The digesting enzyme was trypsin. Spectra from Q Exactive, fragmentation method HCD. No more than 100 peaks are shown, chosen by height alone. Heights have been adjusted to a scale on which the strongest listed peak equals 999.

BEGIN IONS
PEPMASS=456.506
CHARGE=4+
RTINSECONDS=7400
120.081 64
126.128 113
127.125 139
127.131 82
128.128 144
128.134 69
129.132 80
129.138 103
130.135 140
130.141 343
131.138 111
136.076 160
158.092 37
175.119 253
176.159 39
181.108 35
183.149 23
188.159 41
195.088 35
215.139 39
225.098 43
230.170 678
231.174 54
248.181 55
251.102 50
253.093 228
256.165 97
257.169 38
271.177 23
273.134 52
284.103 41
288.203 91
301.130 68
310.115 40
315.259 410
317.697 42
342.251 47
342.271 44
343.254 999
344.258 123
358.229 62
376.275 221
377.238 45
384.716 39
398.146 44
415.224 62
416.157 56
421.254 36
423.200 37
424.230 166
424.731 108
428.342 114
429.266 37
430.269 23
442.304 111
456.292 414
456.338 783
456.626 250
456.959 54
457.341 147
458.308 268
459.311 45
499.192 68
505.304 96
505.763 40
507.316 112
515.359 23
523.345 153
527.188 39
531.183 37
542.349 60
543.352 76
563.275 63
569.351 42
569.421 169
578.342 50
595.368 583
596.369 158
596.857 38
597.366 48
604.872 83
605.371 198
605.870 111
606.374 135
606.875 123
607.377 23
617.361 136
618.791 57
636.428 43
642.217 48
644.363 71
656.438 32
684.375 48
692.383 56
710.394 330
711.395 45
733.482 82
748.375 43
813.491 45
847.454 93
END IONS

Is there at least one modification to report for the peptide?
Yes, the peptide is modified: a TMT 6/10/11-plex tag on the N-terminus.

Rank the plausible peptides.
- [+229.1629]-IILEDYHDHGLLR (0.99)

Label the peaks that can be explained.
126.128  reporter ion
127.125  reporter ion
127.131  reporter ion
128.128  reporter ion
128.134  reporter ion
129.132  reporter ion
129.138  reporter ion
130.135  reporter ion
130.141  reporter ion
131.138  reporter ion
136.076  imm(Y)
158.092  y1-NH3
175.119  y1
195.088  HG internal
225.098  HD-CO internal
230.170  whole tag
231.174  whole tag isotope
253.093  HD internal
271.177  y2-NH3
273.134  YH-CO internal
288.203  y2
301.130  YH internal
310.115  DHG internal
315.259  a1
343.254  b1
344.258  b1 isotope
415.224  y7-H2O²⁺
416.157  DYH internal
421.254  HGLL internal
423.200  DHGL internal
424.230  y7²⁺
424.731  y7²⁺ isotope
428.342  a2
458.308  y4
459.311  y4 isotope
505.763  y8²⁺
531.183  DYHD internal
563.275  y9²⁺
569.421  b3
578.342  y5-NH3
595.368  y5
596.369  y5 isotope
618.791  y10-H2O²⁺
692.383  y6-H2O
710.394  y6
711.395  y6 isotope
813.491  b5
847.454  y7

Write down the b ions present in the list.
b1, b3 and b5.

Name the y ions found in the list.
y1, y2, y4, y5, y6, y7, y8 and y9.

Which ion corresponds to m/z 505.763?
The signal at m/z 505.763 is annotated y8²⁺: the last 8 residues (YHDHGLLR), charge 2+.

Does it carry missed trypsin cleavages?
There are none.